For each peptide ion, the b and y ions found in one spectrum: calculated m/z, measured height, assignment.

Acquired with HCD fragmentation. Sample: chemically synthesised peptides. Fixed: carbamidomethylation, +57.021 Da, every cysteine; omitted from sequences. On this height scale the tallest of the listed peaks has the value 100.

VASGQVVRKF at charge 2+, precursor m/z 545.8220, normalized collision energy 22
166.086 23 y1
171.113 28 b2
258.145 10 b3
294.181 15 y2
417.253 21 y7(2+)
450.282 14 y3
460.769 100 y8(2+)
463.283 35 b9(2+)
496.288 49 y9(2+)
542.293 19 b6
549.351 27 y4
648.419 19 y5
797.463 14 b8
833.499 13 y7
920.531 55 y8

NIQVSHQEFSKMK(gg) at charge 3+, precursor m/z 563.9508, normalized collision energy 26
228.134 18 b2
261.156 6 y1
356.193 6 b3
392.196 5 y2
520.291 2 y3
542.293 2 b5
574.779 4 y8(2+)
607.323 6 y4
618.296 15 y9(2+)
667.830 31 y10(2+)
715.348 2 b12(2+)
731.859 100 y11(2+)
754.392 5 y5
788.401 6 y12(2+)
883.434 3 y6
1011.493 3 y7
1235.584 1 y9

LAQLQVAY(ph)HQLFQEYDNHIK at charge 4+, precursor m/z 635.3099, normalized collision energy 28
147.113 21 y1
185.128 80 b2
260.197 10 y2
313.187 100 b3
395.198 8 y6(2+)
397.256 7 y3
426.271 23 b4
511.299 28 y4
523.749 10 y8(2+)
554.330 8 b5
616.795 31 b10(2+)
626.326 53 y5
629.280 12 y14(3+)
662.303 24 y15(3+)
673.337 8 b11(2+)
742.684 21 y17(3+)
789.389 74 y6
907.898 20 y13(2+)
918.432 97 y7
943.417 75 y14(2+)
992.951 87 y15(2+)
1046.490 39 y8
1056.981 8 y16(2+)
1113.523 27 y17(2+)
1193.559 28 y9

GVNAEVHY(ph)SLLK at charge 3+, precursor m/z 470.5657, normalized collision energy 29
136.074 14 imm Y
147.113 31 y1
157.097 28 b2
260.197 12 y2
271.140 4 b3
373.281 2 y3
420.704 17 y6(2+)
460.313 4 y4
470.239 15 y7(2+)
534.760 14 y8(2+)
570.288 36 b6
627.300 100 y10(2+)
703.343 20 y5
840.402 34 y6
939.470 21 y7
1068.513 8 y8

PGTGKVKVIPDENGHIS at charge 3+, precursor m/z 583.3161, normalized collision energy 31
106.050 7 y1
110.071 33 imm H
155.081 19 b2
219.134 16 y2
256.129 9 b3
313.151 5 b4
334.708 10 b7(2+)
356.193 7 y3
384.242 26 b8(2+)
413.214 5 y4
434.693 88 y8(2+)
440.784 90 b9(2+)
489.311 3 b10(2+)
491.235 7 y9(2+)
527.257 10 y5
540.314 5 b6
546.824 5 b11(2+)
611.346 3 b12(2+)
654.351 2 y12(2+)
656.300 10 y6
668.409 12 b7
696.878 29 b14(2+)
746.910 5 y14(2+)
765.407 38 b15(2+)
767.477 21 b8
771.327 12 y7
797.433 5 y15(2+)
825.944 14 y16(2+)
868.380 100 y8
880.561 33 b9
981.464 9 y9
1080.532 3 y10
1392.748 3 b14

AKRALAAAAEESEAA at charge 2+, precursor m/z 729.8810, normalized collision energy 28
161.092 9 y2
290.135 4 y3
356.240 2 b3
377.167 5 y4
412.759 3 b9(2+)
427.278 2 b4
477.280 14 b10(2+)
506.209 5 y5
540.362 6 b5
541.801 35 b11(2+)
585.317 29 b12(2+)
611.399 10 b6
635.252 3 y6
649.839 98 b13(2+)
682.436 12 b7
685.357 100 b14(2+)
694.362 3 y14(2+)
706.289 2 y7
753.473 18 b8
777.326 2 y8
824.510 18 b9
848.363 2 y9
953.553 18 b10
1082.595 20 b11
1169.627 7 b12
1298.670 7 b13

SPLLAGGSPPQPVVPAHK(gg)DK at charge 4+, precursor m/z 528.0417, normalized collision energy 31
147.113 4 y1
185.092 5 b2
262.140 1 y2
298.176 15 b3
321.172 5 y4(2+)
368.877 10 y9(3+)
405.217 28 y6(2+)
411.260 11 b4
443.914 3 y11(3+)
454.751 17 y7(2+)
476.265 28 y12(3+)
482.297 12 b5
504.278 11 y3
505.276 1 y13(3+)
539.319 3 b6
552.812 55 y9(2+)
596.340 9 b7
641.337 10 y4
665.367 51 y11(2+)
683.372 47 b8
712.374 8 y5
713.894 13 y12(2+)
780.425 5 b9
809.426 100 y6
814.431 3 y15(2+)
908.495 22 y7
1007.563 4 y8
1104.616 20 y9

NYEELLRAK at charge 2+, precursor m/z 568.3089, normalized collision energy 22
147.113 13 y1
218.150 16 y2
278.114 58 b2
374.251 22 y3
407.156 26 b3
429.756 16 y7(2+)
459.738 6 b7(2+)
487.335 25 y4
495.256 5 b8(2+)
511.287 45 y8(2+)
536.199 16 b4
600.419 31 y5
649.283 9 b5
729.462 51 y6
762.367 4 b6
858.504 100 y7
918.468 17 b7
989.505 14 b8
1021.568 3 y8

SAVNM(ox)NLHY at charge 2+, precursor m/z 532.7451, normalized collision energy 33
159.076 73 b2
182.081 39 y1
258.145 16 b3
319.140 69 y2
404.176 18 y6(2+)
432.224 15 y3
442.208 3 b8(2+)
453.711 13 y7(2+)
546.267 26 y4
693.302 26 y5
807.345 100 y6
906.414 29 y7
977.451 4 y8

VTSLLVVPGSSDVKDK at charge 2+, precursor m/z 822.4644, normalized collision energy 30
147.113 4 y1
201.123 14 b2
262.140 4 y2
288.155 3 b3
390.235 6 y3
401.239 8 b4
466.738 2 y9(2+)
489.303 4 y4
514.324 18 b5
613.392 17 b6
712.460 5 b7
722.406 2 y14(2+)
835.416 4 y8
932.468 100 y9
1031.537 37 y10
1130.605 29 y11
1243.689 9 y12
1443.805 1 y14

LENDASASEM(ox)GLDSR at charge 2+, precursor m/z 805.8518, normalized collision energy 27
175.119 4 y1
243.134 36 b2
262.151 31 y2
357.177 10 b3
377.178 22 y3
472.204 20 b4
490.262 4 y4
534.735 1 y10(2+)
543.241 15 b5
547.283 22 y5
570.253 4 y11(2+)
630.273 8 b6
684.788 20 y13(2+)
694.319 19 y6
701.310 6 b7
749.310 6 y14(2+)
788.342 12 b8
823.361 21 y7
910.393 77 y8
981.431 62 y9
1064.420 2 b10
1068.463 100 y10
1139.500 35 y11
1234.526 3 b12
1254.527 19 y12
1349.553 4 b13
1368.570 29 y13
1497.612 2 y14

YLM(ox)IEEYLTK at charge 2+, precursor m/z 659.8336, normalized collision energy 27
147.113 6 y1
248.160 12 y2
277.155 32 b2
361.245 7 y3
424.190 31 b3
521.760 38 y8(2+)
524.308 9 y4
537.274 5 b4
578.302 25 y9(2+)
653.350 13 y5
666.317 3 b5
782.393 46 y6
795.359 5 b6
895.477 68 y7
958.423 3 b7
1042.513 100 y8
1071.507 2 b8
1155.597 9 y9
1172.554 1 b9

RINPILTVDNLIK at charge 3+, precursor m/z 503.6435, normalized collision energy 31
147.113 3 y1
187.144 1 y3(2+)
241.148 6 b4(2+)
260.197 3 y2
270.192 1 b2
297.690 4 b5(2+)
373.281 2 y3
384.235 100 b3
401.737 1 y7(2+)
481.288 5 b4
487.324 5 y4
594.372 27 b5
602.351 14 y5
701.419 11 y6
707.456 10 b6
802.467 29 y7
808.504 2 b7
915.551 37 y8